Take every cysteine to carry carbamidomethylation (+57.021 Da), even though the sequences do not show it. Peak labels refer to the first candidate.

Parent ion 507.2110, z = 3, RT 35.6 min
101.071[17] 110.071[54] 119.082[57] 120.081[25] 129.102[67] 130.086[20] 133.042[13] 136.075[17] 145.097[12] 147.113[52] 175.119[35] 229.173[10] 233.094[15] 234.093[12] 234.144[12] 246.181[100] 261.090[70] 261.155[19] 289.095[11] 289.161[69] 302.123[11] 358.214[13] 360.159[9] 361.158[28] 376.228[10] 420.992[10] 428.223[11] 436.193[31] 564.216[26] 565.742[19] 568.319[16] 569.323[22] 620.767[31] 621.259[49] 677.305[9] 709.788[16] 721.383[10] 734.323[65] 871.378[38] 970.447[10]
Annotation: 175.119: y1 +R, 289.161: y2 +N, 564.216: y4 +CD, 677.305: y5 +I, 734.323: y6 +G, 871.378: y7 +H, 436.193: y7 2+, 970.447: y8 +V, 565.742: y9 2+ +C, 709.788: y11 2+ +CQ, 620.767: y10-H2O 2+, 621.259: y10-NH3 2+, 234.093: a2, 289.095: int CQ, 101.071: imm(Q), 110.071: imm(H), 133.042: imm(C(cam))
Top candidate: TCQCVHGICDNR
How sure: 0.99
Modified residues: only the fixed ones | Theoretical neutral mass: 1518.6126 Da | Intensity explained: 45% | Bond coverage: 9 of 11 | Protein's organism: Mus musculus | Observed mass: 1518.611 Da

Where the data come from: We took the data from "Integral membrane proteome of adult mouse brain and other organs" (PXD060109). Material from Mus musculus was analysed. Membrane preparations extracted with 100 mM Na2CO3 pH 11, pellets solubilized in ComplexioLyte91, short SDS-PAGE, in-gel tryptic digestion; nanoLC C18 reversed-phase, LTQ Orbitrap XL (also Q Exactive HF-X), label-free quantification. Sample conditions: genotype: wild type; material: spleen; extract: integral membrane fraction (carbonate-extracted); time: adult. Cleaved with trypsin.